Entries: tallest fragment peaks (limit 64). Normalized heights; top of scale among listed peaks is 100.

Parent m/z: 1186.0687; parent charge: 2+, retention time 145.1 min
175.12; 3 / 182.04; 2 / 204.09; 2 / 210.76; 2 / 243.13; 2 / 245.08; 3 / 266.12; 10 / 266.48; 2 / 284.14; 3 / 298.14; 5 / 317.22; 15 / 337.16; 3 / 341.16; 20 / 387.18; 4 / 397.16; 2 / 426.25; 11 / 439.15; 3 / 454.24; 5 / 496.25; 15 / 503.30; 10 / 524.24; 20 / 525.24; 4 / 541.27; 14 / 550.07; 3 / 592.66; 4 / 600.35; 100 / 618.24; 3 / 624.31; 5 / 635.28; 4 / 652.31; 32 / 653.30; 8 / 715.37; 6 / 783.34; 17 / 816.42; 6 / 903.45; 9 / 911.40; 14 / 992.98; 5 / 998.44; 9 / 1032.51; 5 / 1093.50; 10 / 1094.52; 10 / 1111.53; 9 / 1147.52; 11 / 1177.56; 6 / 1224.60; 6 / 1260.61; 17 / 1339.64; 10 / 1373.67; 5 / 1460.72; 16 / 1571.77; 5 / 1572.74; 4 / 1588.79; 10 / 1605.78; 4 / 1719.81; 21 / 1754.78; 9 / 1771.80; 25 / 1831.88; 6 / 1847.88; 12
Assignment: DSIAHQMQSILDESTDPWGIK (0.99)
Modifications: none | Molecular formula: C102H159N27O36S | Calculated monoisotopic mass: 2370.1162 Da | Explained intensity: 85% | Backbone bonds with an ion: 15 of 20 | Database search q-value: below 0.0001 | From protein: STOM (MEDL_37492, A0A8S3T114) | Order not shown by the fragments: D1-A4, G19-K21
Explained peaks: 245.08 = internal DE, 266.12 = internal HQ, 284.14 = internal PW, 298.14 = b3-H2O, 317.22 = y3, 337.16 = internal AHQ, 341.16 = internal PWG, 387.18 = b4, 397.16 = internal HQM, 454.24 = internal PWGI, 496.25 = a5, 503.30 = y4, 524.24 = b5, 600.35 = y5, 624.31 = a6, 635.28 = b6-NH3, 652.31 = b6, 715.37 = y6, 783.34 = b7, 816.42 = y7, 903.45 = y8, 911.40 = b8, 992.98 = y17²⁺, 998.44 = b9, 1032.51 = y9, 1093.50 = b10-H2O, 1111.53 = b10, 1147.52 = y10, 1177.56 = prec-NH3²⁺, 1224.60 = b11, 1260.61 = y11, 1339.64 = b12, 1373.67 = y12, 1460.72 = y13, 1571.77 = y14-NH3, 1588.79 = y14, 1719.81 = y15, 1754.78 = b16-NH3, 1771.80 = b16, 1847.88 = y16

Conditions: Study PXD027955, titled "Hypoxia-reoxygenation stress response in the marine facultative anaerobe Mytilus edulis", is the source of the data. The sample comes from Mytilus edulis. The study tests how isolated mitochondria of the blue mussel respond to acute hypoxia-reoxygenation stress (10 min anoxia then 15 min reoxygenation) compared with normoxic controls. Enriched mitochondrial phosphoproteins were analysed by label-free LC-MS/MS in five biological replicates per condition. Sample conditions: material: digestive gland mitochondria; extract: phosphoprotein enrichment; treatment: normoxic control. Enzyme: trypsin. The instrument used was Q Exactive.